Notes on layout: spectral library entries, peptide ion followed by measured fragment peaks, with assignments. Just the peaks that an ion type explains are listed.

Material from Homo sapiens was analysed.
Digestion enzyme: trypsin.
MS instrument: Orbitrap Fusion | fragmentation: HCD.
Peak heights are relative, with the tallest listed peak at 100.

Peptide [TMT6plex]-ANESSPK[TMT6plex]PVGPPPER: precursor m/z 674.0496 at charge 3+
112.09  2 <immonium R-NH3>; 175.12  42 <y1>; 230.17  38 <tag ion>; 273.21  6 <a1>; 301.21  13 <b1>;
384.19  4 <y3-NH3>; 401.21  3 <y3>; 415.25  5 <b2>; 481.24  7 <y4-NH3>; 498.27  5 <y4>;
516.30  4 <a3>; 544.29  14 <b3>; 578.29  7 <y5-NH3>; 586.84  100 <b7++>; 595.32  14 <y5>;
629.38  3 <SSPK[TMT6plex] internal>; 631.32  11 <b4>; 635.32  6 <y6-NH3>; 651.89  28 <y10++>; 652.34  22 <y6>;
668.05  15 <parent-H2O+++>; 668.38  30 <parent-H2O+++ isotope>; 684.90  28 <b9++>; 690.36  4 <a5>; 695.41  6 <y11++>;
695.91  7 <y11++ isotope>; 713.41  54 <b10++>; 718.36  19 <b5>; 738.92  20 <y12++>; 751.41  6 <y7>;
761.94  4 <b11++>; 803.45  5 <y13++>; 831.44  3 <y8-NH3>; 848.46  61 <y8>; 860.47  15 <y14++>;
923.50  40 <b14++>; 1172.67  5 <b7>; 1302.77  4 <y10>
Estimated confidence: 99%

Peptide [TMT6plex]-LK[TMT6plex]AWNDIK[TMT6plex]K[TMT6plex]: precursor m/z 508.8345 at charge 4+
230.17  67 <tag ion>; 343.25  13 <b1>; 350.76  16 <b2++>; 367.27  8 <y2++>; 376.28  32 <y1>;
386.28  15 <b3++>; 423.81  100 <y3++>; 479.32  14 <b4++>; 504.33  10 <parent-H2O++++>; 504.58  12 <parent-NH3++++>;
504.83  18 <parent-NH3++++ isotope>; 505.08  14 <parent-NH3++++ 2nd isotope>; 536.34  11 <b5++>; 538.35  22 <y5++>; 564.03  19 <y8+++>;
593.85  99 <b6++>; 631.39  19 <y6++>; 650.40  8 <b7++>; 666.90  21 <y7++>
Estimated confidence: 99%

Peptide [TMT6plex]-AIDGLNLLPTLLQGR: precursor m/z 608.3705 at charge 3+
171.11  2 <GL internal>; 175.12  3 <y1>; 181.10  1 <PT-H2O internal>; 183.15  2 <LP-CO internal>; 199.11  2 <PT internal>;
200.14  1 <LN-CO internal>; 211.14  1 <LP internal>; 228.13  2 <LN internal>; 230.17  6 <tag ion>; 242.15  1 <LQ internal>;
294.18  2 <LPT-H2O internal>; 312.19  2 <LPT internal>; 360.20  2 <y3>; 383.73  1 <y7-H2O++>; 392.74  10 <y7++>;
414.29  3 <b2>; 473.28  5 <y4>; 529.32  4 <b3>; 586.33  17 <b4>; 671.43  2 <a5>;
687.42  7 <y6>; 699.42  20 <b5>; 766.46  3 <y7-H2O>; 767.45  3 <y7-NH3>; 784.47  100 <y7>;
813.47  67 <b6>; 897.55  6 <y8>; 898.55  6 <a7>; 926.55  25 <b7>; 1010.64  2 <y9>;
1039.63  4 <b8>
Estimated confidence: 99%

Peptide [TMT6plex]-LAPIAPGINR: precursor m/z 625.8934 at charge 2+
112.09  3 <immonium R-NH3>; 155.08  3 <PG internal>; 158.09  2 <y1-NH3>; 175.12  26 <y1>; 183.15  2 <PI-CO internal>;
211.14  2 <PI internal>; 226.12  2 <APG internal>; 230.17  53 <tag ion>; 268.17  2 <PGI internal>; 272.14  9 <y2-NH3>;
282.18  3 <API internal>; 289.16  3 <y2>; 315.26  25 <a1>; 343.25  59 <b1>; 382.21  4 <PGIN internal>;
386.30  12 <a2>; 414.29  63 <b2>; 511.34  4 <b3>; 539.29  17 <y5-NH3>; 556.32  16 <y5>;
610.33  5 <y6-NH3>; 616.89  6 <parent-H2O++>; 667.47  7 <a5>; 695.47  45 <b5>; 740.44  4 <y7>;
820.47  4 <y8-NH3>; 837.50  100 <y8>; 849.54  12 <b7>; 891.51  3 <y9-NH3>; 908.53  60 <y9>;
934.63  2 <a8>; 962.63  5 <b8>; 1076.67  7 <b9>
Estimated confidence: 99%